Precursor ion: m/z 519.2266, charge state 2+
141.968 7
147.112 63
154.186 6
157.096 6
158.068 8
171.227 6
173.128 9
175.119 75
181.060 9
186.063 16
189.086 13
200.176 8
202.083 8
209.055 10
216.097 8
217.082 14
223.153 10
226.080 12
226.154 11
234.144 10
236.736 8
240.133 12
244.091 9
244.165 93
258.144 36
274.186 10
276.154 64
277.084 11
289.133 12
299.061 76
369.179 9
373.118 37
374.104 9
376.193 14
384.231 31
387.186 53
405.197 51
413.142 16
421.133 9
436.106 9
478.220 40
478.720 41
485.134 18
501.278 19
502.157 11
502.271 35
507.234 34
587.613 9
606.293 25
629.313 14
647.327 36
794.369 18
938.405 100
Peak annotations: y1 (147.112), y2 (276.154), y3 (405.197), y5 (647.327), y6 (794.369), b2 (244.091), y2-H2O (258.144), y3-H2O (387.186), y5-H2O (629.313), b2-H2O (226.080), b3-H2O (373.118), b3-NH3 (374.104), b4-H2O (502.157), a2 (216.097)
Candidate: ENM(ox)ELEEK
Confidence: 99%
Chemical formula: C41H68N10O19S
Calculated monoisotopic mass: 1036.4383 Da
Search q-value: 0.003
Order taken from the database: E1-N2, E4-L5

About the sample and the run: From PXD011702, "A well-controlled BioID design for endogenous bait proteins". Organism: Homo sapiens. Sample details: strain: HCT116; material: cells; treatment: doxorubicin and biotin; dose: doxorubicin 1 µM; biotin 50 µM; time: 24 h; medium: McCoy's 5A with dialyzed FBS; extract: streptavidin enrichment of biotinylated proteins. Digest: trypsin. Spectra from Q Exactive. Fragment m/z values are singly charged equivalents where a charge could be assigned, and as recorded otherwise.